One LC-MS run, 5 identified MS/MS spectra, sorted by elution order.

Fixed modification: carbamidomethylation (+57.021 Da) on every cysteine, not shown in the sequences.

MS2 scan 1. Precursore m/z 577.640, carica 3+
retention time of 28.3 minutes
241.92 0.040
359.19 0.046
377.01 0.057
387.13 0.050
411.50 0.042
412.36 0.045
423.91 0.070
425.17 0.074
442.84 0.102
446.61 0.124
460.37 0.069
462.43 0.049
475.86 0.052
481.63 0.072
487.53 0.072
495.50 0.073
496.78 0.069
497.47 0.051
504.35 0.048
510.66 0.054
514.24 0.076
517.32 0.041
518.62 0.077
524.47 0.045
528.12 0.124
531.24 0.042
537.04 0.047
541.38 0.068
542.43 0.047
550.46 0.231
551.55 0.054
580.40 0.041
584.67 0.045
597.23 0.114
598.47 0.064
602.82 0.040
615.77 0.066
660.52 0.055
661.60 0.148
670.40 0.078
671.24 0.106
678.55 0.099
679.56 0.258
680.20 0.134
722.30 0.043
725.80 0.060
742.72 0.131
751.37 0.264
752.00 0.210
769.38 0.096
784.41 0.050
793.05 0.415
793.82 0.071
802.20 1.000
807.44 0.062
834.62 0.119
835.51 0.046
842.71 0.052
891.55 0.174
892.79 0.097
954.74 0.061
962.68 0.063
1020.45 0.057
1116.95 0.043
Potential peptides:
  KTGSPGSPGAGGVQSTSKK (0.99)
From protein: Dynein light intermediate chain (DYNC1LI2, A0AAA9TTF2)
Labelled peaks: 446.61 -> y9++; 550.46 -> y5+; 551.55 -> y5+ iso1; 660.52 -> y6-H2O+; 678.55 -> y6+; 679.56 -> y15++; 742.72 -> y17-H2O++; 751.37 -> y17++ or b9-H2O+; 769.38 -> b9+; 793.05 -> b18++; 802.20 -> y18++; 834.62 -> y8+; 835.51 -> y8+ iso1; 891.55 -> y9+; 954.74 -> b12+; 962.68 -> y10+

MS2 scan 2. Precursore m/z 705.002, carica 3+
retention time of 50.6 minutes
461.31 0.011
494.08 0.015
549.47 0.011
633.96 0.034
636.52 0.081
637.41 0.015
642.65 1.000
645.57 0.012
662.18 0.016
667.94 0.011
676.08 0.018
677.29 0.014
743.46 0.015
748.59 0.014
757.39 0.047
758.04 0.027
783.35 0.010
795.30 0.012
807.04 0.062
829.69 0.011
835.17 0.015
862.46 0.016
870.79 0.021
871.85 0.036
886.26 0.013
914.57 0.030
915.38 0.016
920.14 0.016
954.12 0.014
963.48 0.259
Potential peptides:
  STPSQVTPAEEKDGHSPMSK (0.90)
From protein: Microtubule associated protein 1A (MAP1A, A0A3Q1M9Z4)
Labelled peaks: 636.52 -> y18-H2O+++; 642.65 -> y18+++; 757.39 -> y14++; 807.04 -> y15++; 870.79 -> y16++; 914.57 -> y17++

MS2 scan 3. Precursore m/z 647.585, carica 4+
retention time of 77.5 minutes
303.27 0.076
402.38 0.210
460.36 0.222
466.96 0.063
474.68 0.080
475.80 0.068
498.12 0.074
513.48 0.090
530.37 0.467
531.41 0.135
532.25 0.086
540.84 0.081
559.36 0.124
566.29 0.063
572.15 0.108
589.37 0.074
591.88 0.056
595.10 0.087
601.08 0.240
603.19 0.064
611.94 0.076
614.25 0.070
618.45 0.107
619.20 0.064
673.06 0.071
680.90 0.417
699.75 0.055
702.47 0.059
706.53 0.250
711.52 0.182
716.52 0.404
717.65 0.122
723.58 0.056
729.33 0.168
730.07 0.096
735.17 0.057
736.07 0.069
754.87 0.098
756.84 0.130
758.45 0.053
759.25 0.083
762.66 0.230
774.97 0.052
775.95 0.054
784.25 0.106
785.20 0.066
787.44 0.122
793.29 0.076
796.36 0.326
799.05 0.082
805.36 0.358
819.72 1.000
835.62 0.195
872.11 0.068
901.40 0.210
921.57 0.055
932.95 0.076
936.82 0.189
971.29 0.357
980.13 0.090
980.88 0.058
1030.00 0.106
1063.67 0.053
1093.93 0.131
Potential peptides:
  TPKQPAPKPEPSYSEYASVQVQR (0.90)
From protein: Tyrosine-protein phosphatase non-receptor type substrate 1 (SIRPA, O46631)
Labelled peaks: 303.27 -> y2+; 402.38 -> y3+; 530.37 -> y4+; 531.41 -> y4+ iso1; 711.52 -> b13++; 716.52 -> y6+; 717.65 -> y6+ iso1; 754.87 -> b14++ or y20+++; 762.66 -> b21+++; 787.44 -> y7+; 805.36 -> b22+++; 819.72 -> b15++; 901.40 -> b16++; 936.82 -> b17++; 971.29 -> b18-H2O++; 980.13 -> b18++; 1030.00 -> b19++; 1093.93 -> b20++

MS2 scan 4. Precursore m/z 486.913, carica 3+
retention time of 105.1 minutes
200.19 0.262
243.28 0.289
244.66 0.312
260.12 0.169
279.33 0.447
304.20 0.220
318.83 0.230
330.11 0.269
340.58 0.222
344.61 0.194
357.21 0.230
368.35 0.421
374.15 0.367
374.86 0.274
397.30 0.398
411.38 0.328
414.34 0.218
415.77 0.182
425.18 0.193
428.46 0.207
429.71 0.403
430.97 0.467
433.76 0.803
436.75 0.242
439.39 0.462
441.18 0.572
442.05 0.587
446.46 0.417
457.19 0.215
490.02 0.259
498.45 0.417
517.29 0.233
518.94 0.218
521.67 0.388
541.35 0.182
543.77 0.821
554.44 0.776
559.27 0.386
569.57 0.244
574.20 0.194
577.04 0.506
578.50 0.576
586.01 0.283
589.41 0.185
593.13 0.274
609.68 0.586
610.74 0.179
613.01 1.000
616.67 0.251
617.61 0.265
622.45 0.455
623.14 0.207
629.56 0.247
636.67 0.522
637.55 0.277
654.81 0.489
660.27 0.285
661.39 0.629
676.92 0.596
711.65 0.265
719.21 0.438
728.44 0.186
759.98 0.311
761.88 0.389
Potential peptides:
  DAETAAAAAAVAAAER (0.90)
From protein: Stum, mechanosensory transduction mediator homolog (STUM, F6S076)
Labelled peaks: 304.20 -> y2+; 357.21 -> y3-H2O+; 446.46 -> y4+; 517.29 -> y5+; 521.67 -> y12++; 559.27 -> b6+; 578.50 -> b14++

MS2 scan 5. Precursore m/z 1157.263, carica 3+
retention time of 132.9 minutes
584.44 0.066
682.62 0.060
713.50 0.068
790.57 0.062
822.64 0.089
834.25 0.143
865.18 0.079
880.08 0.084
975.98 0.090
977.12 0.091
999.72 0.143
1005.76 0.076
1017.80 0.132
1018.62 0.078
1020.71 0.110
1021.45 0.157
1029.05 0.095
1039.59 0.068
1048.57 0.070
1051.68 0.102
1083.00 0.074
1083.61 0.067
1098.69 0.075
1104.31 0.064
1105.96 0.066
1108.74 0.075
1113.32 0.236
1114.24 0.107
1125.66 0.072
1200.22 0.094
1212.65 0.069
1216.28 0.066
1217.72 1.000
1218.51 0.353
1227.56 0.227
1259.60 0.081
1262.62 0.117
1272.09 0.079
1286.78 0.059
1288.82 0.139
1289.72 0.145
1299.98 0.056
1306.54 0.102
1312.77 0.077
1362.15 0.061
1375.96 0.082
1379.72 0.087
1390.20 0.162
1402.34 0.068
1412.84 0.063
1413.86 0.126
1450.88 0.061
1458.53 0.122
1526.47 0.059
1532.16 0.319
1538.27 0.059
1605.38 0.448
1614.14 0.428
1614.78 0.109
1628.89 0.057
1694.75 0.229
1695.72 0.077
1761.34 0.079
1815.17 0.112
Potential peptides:
  VIQAQTAFSANPANPAILSEASAPVSQDGNLYPK (0.90)
From protein: Syndecan binding protein (SDCBP, A0AAA9SP21)
Labelled peaks: 999.72 -> b10-H2O+; 1017.80 -> b10+; 1018.62 -> b10+ iso1; 1021.45 -> y9+; 1029.05 -> y20++; 1216.28 -> b25-H2O++; 1217.72 -> y11+; 1227.56 -> y24++; 1262.62 -> y25++; 1288.82 -> y12+; 1299.98 -> b13+; 1306.54 -> y26++; 1375.96 -> y13+; 1379.72 -> y27++; 1390.20 -> b28++; 1413.86 -> b14+; 1532.16 -> b31++; 1614.14 -> b32++; 1694.75 -> b17+; 1695.72 -> b17+ iso1

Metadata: Source species: Bos taurus. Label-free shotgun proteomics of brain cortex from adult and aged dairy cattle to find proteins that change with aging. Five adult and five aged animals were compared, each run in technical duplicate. Conditions of this sample: material: brain cortex; health: healthy; treatment: aged (16-24 years). Enzyme used for proteolysis: trypsin. Precursors were fragmented using CID; instrument: LTQ Orbitrap. Fragment masses are of low resolution, good to about 0.5 m/z.